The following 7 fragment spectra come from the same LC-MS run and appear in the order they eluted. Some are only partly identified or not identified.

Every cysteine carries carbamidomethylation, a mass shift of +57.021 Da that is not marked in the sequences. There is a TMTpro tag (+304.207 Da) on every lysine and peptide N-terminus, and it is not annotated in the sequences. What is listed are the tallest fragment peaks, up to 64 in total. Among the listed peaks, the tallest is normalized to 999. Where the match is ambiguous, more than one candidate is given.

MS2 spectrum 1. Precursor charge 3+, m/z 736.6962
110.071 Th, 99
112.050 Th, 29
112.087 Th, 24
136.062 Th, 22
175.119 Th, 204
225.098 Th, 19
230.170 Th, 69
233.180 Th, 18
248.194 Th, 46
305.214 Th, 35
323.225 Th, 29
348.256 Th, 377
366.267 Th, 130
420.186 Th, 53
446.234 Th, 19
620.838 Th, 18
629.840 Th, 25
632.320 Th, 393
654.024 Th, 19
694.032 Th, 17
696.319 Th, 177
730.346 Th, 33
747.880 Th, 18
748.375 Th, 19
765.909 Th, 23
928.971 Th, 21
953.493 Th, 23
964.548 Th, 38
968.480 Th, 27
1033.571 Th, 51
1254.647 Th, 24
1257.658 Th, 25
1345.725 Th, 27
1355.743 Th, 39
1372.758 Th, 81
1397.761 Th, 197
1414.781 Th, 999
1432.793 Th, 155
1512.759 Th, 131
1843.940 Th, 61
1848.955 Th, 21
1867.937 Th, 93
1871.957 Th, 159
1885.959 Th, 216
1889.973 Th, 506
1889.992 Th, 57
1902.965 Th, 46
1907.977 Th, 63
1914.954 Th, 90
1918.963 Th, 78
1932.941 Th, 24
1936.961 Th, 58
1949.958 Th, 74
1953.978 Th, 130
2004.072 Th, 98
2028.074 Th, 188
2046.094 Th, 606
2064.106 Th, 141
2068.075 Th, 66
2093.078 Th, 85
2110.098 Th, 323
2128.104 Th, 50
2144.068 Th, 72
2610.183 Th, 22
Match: M[+15.9949]EDPQRS[+79.9663]QNKDR
ID confidence: 90%
Other contenders: none
Calculated monoisotopic mass: 2207.0651 Da; Error: +0.7 ppm; Precursor neutral mass: 2207.067 Da; Residues whose order the peaks leave open: M1-D3, P4-S7, Q8-D11
Peak annotations: R-17 immonium (112.087); y1 (175.119); intact tag (305.214); b3-64 (632.320); b3 (696.319); y9-18^2 (747.880); y9-17^2 (748.375); y5 (964.548); y6-98 (1033.571); y9-98 (1414.781); y9 (1512.759)

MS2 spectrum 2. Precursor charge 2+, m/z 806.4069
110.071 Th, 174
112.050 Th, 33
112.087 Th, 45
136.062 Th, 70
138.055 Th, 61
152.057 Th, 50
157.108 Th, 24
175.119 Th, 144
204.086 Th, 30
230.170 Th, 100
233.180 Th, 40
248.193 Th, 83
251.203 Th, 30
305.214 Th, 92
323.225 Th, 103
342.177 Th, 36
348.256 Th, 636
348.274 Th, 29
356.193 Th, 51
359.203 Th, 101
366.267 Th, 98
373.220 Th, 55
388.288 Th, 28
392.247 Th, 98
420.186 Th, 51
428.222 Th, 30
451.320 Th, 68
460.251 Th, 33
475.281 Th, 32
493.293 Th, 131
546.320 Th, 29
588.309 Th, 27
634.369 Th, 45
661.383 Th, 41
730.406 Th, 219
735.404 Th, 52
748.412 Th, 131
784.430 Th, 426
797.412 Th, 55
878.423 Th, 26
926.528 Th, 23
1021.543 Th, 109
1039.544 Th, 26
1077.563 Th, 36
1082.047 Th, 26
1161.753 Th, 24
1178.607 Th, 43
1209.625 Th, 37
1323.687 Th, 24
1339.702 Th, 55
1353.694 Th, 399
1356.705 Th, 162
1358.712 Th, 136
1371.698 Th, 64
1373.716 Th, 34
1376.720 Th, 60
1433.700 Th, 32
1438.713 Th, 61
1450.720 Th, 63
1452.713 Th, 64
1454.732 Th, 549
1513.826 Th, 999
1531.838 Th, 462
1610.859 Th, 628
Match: STPAS[+79.9663]PVQSPTR
ID confidence: 99%
Other contenders: none
Calculated monoisotopic mass: 1610.7990 Da; Error: +0.2 ppm; Precursor neutral mass: 1610.799 Da; Residues whose order the peaks leave open: P3-A4, P6-V7, P10-T11
Peak annotations: R-17 immonium (112.087); y1-18 (157.108); y1 (175.119); intact tag (305.214); y3-17 (356.193); y3 (373.220); b1 (392.247); y4 (460.251); b2-18 (475.281); b2 (493.293); y5 (588.309); b4 (661.383); b5-98 (730.406); y7 (784.430); b7-98 (926.528); y10-98 (1021.543)

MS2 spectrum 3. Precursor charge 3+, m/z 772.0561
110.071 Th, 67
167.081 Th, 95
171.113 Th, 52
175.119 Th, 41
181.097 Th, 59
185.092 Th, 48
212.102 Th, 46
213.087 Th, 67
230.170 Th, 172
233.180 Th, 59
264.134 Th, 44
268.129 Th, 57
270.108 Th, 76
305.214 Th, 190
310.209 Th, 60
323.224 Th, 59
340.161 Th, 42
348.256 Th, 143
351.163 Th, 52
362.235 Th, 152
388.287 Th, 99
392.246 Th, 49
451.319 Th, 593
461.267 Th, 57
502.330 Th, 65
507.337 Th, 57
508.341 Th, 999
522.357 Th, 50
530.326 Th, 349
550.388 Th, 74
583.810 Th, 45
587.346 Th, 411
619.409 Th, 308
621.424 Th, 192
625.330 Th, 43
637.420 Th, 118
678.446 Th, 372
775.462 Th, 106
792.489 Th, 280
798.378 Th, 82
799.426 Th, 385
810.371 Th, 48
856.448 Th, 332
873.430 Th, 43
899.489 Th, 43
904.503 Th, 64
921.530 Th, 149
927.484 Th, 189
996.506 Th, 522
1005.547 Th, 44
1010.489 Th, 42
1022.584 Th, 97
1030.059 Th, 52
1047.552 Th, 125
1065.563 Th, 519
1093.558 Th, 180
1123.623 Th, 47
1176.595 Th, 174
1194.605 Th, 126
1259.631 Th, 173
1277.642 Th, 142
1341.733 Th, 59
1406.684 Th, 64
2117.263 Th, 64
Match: GPAGPDGAS[+79.9663]PTTENGLGK
ID confidence: 99%
Other contenders: none
Calculated monoisotopic mass: 2313.1499 Da; Error: -1.5 ppm; Precursor neutral mass: 2313.146 Da; Residues whose order the peaks leave open: P2-A3, P5-D6, S9-P10
Peak annotations: GL internal (171.113); PD-28 internal (185.092); PD internal (213.087); GPD internal (270.108); intact tag (305.214); b1 (362.235); y1 (451.319); y6^2 (461.267); a3 (502.330); y2 (508.341); b3 (530.326); b4 (587.346); y3 (621.424); y4 (678.446); y5-17 (775.462); y5 (792.489); b6 (799.426); b7 (856.448); a8 (899.489); y6-17 (904.503); y6 (921.530); b8 (927.484); b9-98 (996.506); y7-17 (1005.547); y7 (1022.584); b10-98 (1093.558); y8 (1123.623); b11-98 (1194.605)

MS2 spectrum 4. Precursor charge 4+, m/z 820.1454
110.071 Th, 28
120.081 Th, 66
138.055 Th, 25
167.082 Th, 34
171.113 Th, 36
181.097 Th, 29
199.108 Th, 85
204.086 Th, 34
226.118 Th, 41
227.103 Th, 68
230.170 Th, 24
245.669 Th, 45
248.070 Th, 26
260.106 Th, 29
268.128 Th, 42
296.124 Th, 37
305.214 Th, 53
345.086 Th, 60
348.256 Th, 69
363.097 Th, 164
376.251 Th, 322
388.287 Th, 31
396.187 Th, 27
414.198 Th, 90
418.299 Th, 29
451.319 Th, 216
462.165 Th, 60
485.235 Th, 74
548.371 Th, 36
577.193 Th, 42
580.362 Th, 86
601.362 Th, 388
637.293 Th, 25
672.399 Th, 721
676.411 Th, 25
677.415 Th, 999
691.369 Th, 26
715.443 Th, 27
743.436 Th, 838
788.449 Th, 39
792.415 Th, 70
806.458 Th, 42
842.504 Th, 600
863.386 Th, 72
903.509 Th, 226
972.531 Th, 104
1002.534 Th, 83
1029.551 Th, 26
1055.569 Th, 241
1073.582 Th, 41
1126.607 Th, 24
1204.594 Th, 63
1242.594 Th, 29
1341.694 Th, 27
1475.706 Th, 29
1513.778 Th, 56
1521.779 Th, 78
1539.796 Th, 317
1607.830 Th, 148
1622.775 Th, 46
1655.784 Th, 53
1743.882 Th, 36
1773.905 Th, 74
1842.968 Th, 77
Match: APQAAVCSDVDGFPTSQATS[+79.9663]PEPEK
ID confidence: 98%
Other contenders: none
Calculated monoisotopic mass: 3276.5507 Da; Error: +0.6 ppm; Precursor neutral mass: 3276.552 Da; Residues whose order the peaks leave open: P2-Q3, S8-D9, V10-G12, P14-Q17, A18-S20
Peak annotations: F immonium (120.081); AV internal (171.113); PT-18 internal (181.097); PT internal (199.108); PQ internal (226.118); PE internal (227.103); CS internal (248.070); VC internal (260.106); intact tag (305.214); CSD-18 internal (345.086); a1 (348.256); CSD internal (363.097); b1 (376.251); PTSQ internal (414.198); y1 (451.319); VCSD internal (462.165); PTSQA internal (485.235); y2 (580.362); b3 (601.362); b4 (672.399); y3 (677.415); a5 (715.443); b5 (743.436); y4-18 (788.449); y4 (806.458); b6 (842.504); y5 (903.509); y6-98 (972.531); b7 (1002.534); y7-98 (1073.582); b9 (1204.594); y8 (1242.594); b12 (1475.706); b13 (1622.775); y12 (1655.784)

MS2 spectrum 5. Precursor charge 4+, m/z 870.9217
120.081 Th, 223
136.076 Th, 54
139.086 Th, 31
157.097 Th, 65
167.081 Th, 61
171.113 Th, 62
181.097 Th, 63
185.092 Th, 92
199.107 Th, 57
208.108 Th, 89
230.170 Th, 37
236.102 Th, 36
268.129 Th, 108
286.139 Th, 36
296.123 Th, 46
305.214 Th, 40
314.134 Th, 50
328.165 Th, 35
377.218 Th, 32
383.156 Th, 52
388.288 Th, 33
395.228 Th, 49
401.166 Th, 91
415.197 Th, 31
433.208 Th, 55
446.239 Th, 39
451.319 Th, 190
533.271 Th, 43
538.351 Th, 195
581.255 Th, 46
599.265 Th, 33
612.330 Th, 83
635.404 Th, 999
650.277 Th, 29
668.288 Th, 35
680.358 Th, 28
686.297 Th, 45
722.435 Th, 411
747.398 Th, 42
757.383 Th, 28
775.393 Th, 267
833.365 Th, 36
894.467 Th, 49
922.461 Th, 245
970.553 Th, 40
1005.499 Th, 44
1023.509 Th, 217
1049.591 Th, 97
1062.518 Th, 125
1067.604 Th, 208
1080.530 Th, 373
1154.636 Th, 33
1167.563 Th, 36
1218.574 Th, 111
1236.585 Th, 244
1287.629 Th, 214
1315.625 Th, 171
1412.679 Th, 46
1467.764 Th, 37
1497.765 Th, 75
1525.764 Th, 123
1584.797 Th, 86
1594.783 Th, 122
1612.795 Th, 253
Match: GYSYFTGSS[+79.9663]PPLSPSTPSESPTFSPSK
ID confidence: 70%
Other contenders: GYSYFTGSSPPLS[+79.9663]PSTPSESPTFSPSK (prob. 15%); GYSYFTGSSPPLSPST[+79.9663]PSESPTFSPSK (prob. 5%)
Localization is not certain.
Precursor neutral mass: 3479.658 Da
Peak annotations (top candidate): F immonium (120.081); Y immonium (136.076); SP-28 internal (157.097); SP-18 internal (167.081); TP-28 internal (171.113); TP-18 internal (181.097); SP internal (185.092); TP internal (199.107); PST-18 internal (268.129); PST internal (286.139); PSE-18 internal (296.123); intact tag (305.214); PSE internal (314.134); PPLS internal (395.228); PSES internal (401.166); SPTF internal (433.208); y1 (451.319); y2 (538.351); PSTPSE internal (599.265); b3 (612.330); y3 (635.404); y4 (722.435); a4 (747.398); b4-18 (757.383); b4 (775.393); a5 (894.467); b5 (922.461); y6 (970.553); b6-18 (1005.499); b6 (1023.509); y7-18 (1049.591); b7-18 (1062.518); y7 (1067.604); b7 (1080.530); y8 (1154.636); b8 (1167.563); b9-98 (1236.585); y11 (1467.764)

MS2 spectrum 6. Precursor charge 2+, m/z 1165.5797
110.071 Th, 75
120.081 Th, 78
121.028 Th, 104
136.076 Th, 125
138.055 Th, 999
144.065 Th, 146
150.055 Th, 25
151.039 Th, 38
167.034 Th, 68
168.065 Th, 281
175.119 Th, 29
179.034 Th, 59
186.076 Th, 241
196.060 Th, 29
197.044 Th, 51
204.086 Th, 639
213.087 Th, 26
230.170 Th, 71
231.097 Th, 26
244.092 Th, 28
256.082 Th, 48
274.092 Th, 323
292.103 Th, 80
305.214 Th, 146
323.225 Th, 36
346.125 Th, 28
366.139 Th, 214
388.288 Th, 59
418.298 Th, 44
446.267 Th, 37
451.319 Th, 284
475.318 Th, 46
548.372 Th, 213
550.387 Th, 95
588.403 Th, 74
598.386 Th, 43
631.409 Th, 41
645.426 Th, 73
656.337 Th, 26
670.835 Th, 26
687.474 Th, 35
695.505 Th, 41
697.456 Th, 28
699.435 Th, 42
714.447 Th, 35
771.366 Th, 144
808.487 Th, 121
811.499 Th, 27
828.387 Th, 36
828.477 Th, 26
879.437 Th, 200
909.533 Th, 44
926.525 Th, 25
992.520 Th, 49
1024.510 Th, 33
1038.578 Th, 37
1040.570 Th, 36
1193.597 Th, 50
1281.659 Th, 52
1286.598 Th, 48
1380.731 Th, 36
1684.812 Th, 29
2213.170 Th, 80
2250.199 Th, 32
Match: GMYDGPVFDLTTT[+79.9663]PK
ID confidence: 85%
Other contenders: GMYDGPVFDLT[+79.9663]TTPK (prob. 5%); GMYDGPVFDLTT[+79.9663]TPK (prob. 5%)
Localization is not certain.
Calculated monoisotopic mass: 2329.1562 Da; Error: -4.9 ppm; Precursor neutral mass: 2329.145 Da; Residues whose order the peaks leave open: G1-Y3, P6-V7, F8-D9, L10-T13
Peak annotations (top candidate): F immonium (120.081); Y immonium (136.076); intact tag (305.214); y1 (451.319); y2 (548.372); y3-98 (631.409); b3 (656.337); b4 (771.366); b5 (828.387); b7 (1024.510); b9 (1286.598); b13-98 (1684.812)

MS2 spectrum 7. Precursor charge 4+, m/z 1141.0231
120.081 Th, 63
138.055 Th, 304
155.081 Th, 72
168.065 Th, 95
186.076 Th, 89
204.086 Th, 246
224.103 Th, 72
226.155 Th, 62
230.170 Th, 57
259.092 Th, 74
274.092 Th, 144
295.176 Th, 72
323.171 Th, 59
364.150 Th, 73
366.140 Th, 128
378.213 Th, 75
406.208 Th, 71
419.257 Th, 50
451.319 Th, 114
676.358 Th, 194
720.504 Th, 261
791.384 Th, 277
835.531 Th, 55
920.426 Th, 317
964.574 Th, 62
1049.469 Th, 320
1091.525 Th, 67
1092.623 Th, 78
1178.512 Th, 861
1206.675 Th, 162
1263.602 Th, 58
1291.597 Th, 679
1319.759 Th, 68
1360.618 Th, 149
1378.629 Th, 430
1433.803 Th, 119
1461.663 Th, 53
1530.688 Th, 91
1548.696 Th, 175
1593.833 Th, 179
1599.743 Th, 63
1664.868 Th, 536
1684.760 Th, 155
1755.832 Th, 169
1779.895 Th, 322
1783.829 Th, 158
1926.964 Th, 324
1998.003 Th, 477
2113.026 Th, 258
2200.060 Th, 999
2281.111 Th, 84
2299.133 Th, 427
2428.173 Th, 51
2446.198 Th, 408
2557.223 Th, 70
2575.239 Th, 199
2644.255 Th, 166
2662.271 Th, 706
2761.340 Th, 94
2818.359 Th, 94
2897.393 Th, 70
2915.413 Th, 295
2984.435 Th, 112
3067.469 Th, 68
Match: NQEDEEEISTSPGVSEFVS[+79.9663]DAFDACNLNQEDLRK
ID confidence: 55%
Other contenders: NQEDEEEISTS[+79.9663]PGVSEFVSDAFDACNLNQEDLRK (prob. 40%)
Localization is not certain.
Precursor neutral mass: 4560.063 Da
Peak annotations (top candidate): F immonium (120.081); PG internal (155.081); EE internal (259.092); SEF internal (364.150); b1 (419.257); y1 (451.319); b3 (676.358); y3 (720.504); b4 (791.384); y4 (835.531); b5 (920.426); y5 (964.574); b6 (1049.469); y16-98^2 (1091.525); y6 (1092.623); b7 (1178.512); y7 (1206.675); a8 (1263.602); b8 (1291.597); y8 (1319.759); b9-18 (1360.618); b9 (1378.629); y9 (1433.803); b10-18 (1461.663); b11-18 (1548.696); y10 (1593.833); y11 (1664.868); y12 (1779.895); y13 (1926.964); y14 (1998.003); y15 (2113.026); y17-98 (2281.111); y18-98 (2428.173); y19-98 (2557.223); y20-98 (2644.255); y23-98 (2897.393); y24-98 (2984.435)

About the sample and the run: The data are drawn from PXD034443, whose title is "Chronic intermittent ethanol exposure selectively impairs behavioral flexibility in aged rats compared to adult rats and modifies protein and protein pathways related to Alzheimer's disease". The sample was prepared from Rattus norvegicus. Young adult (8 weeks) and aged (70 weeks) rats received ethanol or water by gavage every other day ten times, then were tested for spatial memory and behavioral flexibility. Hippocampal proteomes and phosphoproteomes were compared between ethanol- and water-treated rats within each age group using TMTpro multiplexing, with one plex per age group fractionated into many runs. Experimental condition: material: hippocampus; time: aged (70 weeks old at start); extract: phosphopeptide enrichment; tmt mix: ethanol gavage and water gavage rats; fraction: 5. The proteins had been digested by trypsin. MS instrument: Q Exactive HF.